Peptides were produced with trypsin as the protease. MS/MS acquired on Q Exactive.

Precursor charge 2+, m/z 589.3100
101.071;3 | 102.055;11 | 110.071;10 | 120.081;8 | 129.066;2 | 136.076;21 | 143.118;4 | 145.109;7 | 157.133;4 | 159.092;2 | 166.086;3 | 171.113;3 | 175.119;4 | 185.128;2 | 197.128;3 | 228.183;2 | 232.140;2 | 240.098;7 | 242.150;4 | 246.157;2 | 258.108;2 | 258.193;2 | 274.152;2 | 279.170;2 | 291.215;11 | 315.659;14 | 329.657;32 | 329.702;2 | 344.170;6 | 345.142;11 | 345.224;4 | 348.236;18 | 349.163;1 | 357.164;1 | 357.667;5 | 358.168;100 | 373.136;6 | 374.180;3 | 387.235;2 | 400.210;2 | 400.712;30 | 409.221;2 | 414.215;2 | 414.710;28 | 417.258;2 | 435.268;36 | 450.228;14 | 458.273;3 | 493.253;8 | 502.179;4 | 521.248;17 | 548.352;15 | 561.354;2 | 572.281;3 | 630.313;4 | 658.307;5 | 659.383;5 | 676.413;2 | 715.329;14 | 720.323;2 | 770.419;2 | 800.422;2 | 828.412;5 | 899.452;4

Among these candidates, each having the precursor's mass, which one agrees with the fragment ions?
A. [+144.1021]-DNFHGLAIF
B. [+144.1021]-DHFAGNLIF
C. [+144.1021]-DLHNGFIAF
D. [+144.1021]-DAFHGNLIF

Candidate A: [+144.1021]-DNFHGLAIF. b and y ions matched: 12 for A, 4 for B, 3 for C and 4 for D.

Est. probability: 99%
Fragment assignments:
| m/z | ion |
|---|---|
| 166.086 | y1 |
| 279.170 | y2 |
| 374.180 | b2 |
| 521.248 | b3 |
| 658.307 | b4 |
| 329.657 | b4^2+ |
| 715.329 | b5 |
| 358.168 | b5^2+ |
| 828.412 | b6 |
| 414.710 | b6^2+ |
| 899.452 | b7 |
| 450.228 | b7^2+ |
| 349.163 | b5-H2O^2+ |
| 232.140 | a1 |
| 493.253 | a3 |
| 630.313 | a4 |
| 800.422 | a6 |
| 143.118 | internal-GL-CO |
| 157.133 | internal-LA-CO |
| 171.113 | internal-GL |
| 185.128 | internal-LA |
| 242.150 | internal-GLA |
| 110.071 | H immonium |
| 120.081 | F immonium |
| 145.109 | intact tag |